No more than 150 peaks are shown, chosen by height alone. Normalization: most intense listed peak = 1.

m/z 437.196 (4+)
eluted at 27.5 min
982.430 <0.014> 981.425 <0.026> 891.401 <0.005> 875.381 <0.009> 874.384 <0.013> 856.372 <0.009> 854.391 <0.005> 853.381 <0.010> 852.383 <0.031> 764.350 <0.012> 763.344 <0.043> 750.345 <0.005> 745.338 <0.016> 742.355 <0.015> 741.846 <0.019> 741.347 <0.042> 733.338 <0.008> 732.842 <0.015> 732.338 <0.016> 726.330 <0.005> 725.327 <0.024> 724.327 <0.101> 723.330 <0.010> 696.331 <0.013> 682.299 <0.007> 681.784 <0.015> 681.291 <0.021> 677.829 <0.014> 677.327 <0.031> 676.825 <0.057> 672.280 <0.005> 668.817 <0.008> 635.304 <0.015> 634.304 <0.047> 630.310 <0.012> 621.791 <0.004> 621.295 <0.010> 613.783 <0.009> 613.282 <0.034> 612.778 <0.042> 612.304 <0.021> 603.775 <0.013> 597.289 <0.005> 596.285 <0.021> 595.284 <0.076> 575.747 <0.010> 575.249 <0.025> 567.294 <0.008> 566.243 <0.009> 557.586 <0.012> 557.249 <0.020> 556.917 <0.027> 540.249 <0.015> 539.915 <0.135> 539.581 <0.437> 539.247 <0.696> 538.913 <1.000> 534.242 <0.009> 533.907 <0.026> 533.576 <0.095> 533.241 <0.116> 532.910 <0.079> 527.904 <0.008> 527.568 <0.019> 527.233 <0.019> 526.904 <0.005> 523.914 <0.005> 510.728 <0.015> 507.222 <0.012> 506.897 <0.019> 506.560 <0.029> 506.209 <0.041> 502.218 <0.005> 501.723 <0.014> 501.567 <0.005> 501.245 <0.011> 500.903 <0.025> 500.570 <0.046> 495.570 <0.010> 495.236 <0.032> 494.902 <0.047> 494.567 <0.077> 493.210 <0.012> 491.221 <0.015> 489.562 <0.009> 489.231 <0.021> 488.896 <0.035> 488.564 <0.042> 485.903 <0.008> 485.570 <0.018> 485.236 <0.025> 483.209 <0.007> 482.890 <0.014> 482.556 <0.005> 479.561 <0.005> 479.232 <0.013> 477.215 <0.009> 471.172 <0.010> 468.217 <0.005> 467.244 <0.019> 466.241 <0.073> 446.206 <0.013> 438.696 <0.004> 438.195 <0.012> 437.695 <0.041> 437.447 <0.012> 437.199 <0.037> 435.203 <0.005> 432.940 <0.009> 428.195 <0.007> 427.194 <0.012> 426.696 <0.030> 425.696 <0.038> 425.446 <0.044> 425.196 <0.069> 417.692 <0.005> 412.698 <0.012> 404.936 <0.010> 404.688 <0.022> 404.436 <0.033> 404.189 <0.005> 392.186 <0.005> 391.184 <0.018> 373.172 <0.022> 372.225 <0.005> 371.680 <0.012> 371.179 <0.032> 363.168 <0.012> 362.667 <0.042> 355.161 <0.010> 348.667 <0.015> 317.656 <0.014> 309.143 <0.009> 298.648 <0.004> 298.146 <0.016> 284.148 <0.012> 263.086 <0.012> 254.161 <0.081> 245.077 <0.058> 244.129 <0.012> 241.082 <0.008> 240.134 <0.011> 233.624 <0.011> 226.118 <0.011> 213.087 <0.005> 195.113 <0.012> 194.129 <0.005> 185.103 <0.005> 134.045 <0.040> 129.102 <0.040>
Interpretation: MPRPDEEQEKDKED, almost certain, 99%
PTMs: none | Chemical formula: C70H112N20O30S | Calculated mass: 1744.7574 Da | Intensity explained: 63% | Cleavages seen: 12 of 13 | Protein: G-patch domain and KOW motifs-containing protein (GPKOW, Q92917) | Position in protein: 223-236 | Species: Homo sapiens | Neutral mass: 1744.755 Da | Residues the ladder does not order: P4-D5
Annotation: 134.05 y1, 213.09 internal PD, 244.13 internal KD, 245.08 y2-H2O, 254.16 internal PR, 263.09 y2, 309.14 y5-NH3++, 317.66 y5++, 372.23 internal KDK, 373.17 y3-H2O, 391.18 y3, 392.19 y3 isotope, 404.44 y13++++, 404.69 y13++++ isotope, 404.94 y13++++ 2nd isotope, 432.94 p-NH3++++, 437.20 p++++, 437.45 p++++ isotope, 446.21 y7++, 466.24 internal PRPD, 467.24 internal PRPD isotope, 471.17 internal PDEE, 483.21 b8-H2O++, 501.72 y8-H2O++, 502.22 y8-NH3++, 506.21 y4, 506.56 y12+++, 506.90 y12+++ isotope, 510.73 y8++, 538.91 y13+++, 539.25 y13+++ isotope, 539.58 y13+++ 2nd isotope, 539.92 y13+++ 3rd isotope, 566.24 y9-H2O++, 575.25 y9++, 575.75 y9++ isotope, 595.28 internal PRPDE, 596.29 internal PRPDE isotope, 597.29 internal PRPDE 2nd isotope, 634.30 y5, 635.30 y5 isotope, 672.28 y11-H2O++, 681.29 y11++, 724.33 internal PRPDEE, 725.33 internal PRPDEE isotope, 726.33 internal PRPDEE 2nd isotope, 745.34 y6-H2O, 763.34 y6, 764.35 y6 isotope, 874.38 y7-NH3, 875.38 y7-NH3 isotope, 891.40 y7

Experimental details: The sample was prepared from Homo sapiens. The data were collected using HCD fragmentation.